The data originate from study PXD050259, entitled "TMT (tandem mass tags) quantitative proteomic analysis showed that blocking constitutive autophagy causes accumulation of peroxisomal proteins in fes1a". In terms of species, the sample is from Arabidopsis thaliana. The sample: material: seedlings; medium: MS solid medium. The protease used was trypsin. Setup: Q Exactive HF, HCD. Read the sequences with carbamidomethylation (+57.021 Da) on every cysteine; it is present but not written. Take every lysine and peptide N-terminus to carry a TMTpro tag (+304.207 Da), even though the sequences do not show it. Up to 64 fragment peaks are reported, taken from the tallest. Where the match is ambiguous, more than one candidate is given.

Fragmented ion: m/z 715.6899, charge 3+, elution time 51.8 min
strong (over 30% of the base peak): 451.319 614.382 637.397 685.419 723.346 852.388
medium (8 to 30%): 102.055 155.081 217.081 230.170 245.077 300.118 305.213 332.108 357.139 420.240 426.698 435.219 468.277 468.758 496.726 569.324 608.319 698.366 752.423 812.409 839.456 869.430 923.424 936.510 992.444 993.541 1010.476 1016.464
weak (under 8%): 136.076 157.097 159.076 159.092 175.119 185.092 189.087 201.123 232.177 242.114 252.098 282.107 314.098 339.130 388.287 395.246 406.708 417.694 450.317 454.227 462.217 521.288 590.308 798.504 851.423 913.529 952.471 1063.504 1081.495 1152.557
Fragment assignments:
- y1 +K, 451.32
- y2 +W, 637.40
- y3 +D, 752.42
- y4 +S, 839.46
- y5 +P, 936.51
- y5²⁺, 468.76
- b1 +D, 420.24
- b2 +T, 521.29
- b3 +S, 608.32
- b4 +D, 723.35
- b5 +E, 852.39
- b6 +A, 923.42
- b8 +SA, 1081.50
- b3-H2O, 590.31
- b7-H2O, 992.44
- int GP, 155.08
- int PS-CO, 157.10
- int AS, 159.08
- int PS, 185.09
- int TS, 189.09
- int DE-CO, 217.08
- int GPS, 242.11
- int DE, 245.08
- int PSD-H2O, 282.11
- int PSD, 300.12
- int SDE-H2O, 314.10
- int SDE, 332.11
- int GPSD, 357.14
- E immonium, 102.06
- W immonium, 159.09
- tag ion, 305.21
Interpretation: DTSDEASAAGPSDWK (confidence 0.99)
Molecular formula: C79[13C]14H143N19[15N]4O34; Observed mass: 2144.048 Da; Order taken from the database: S7-A8, A9-G10